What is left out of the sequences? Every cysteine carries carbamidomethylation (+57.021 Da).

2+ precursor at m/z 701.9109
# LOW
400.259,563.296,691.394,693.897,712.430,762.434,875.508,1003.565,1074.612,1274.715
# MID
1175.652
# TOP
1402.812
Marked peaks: 563.30 [y5]; 691.39 [y6]; 762.43 [y7]; 875.51 [y8]; 1003.57 [y9]; 1074.61 [y10]; 1175.65 [y11]; 1274.72 [y12]; 400.26 [b4]; 712.43 [b7]; 1402.81 [p]
Hits:
* KVTAQLAKPYAGR: 0.99
Molecular formula: C63H107N19O17
Monoisotopic mass: 1401.8092 Da
Intensity explained: 98%
Bonds covered: 8 of 12
Source protein: ATP synthase gamma chain (atpG, B8H5I1)
Residues: 123-135
Order taken from the database: P9-R13

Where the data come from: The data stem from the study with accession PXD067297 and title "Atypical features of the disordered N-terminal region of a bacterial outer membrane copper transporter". Sample source (organism): Caulobacter vibrioides NA1000. Experimental condition: strain: NA1000; medium: PYE. Peptides were generated by digestion with trypsin. Note that the instrument was timsTOF Pro.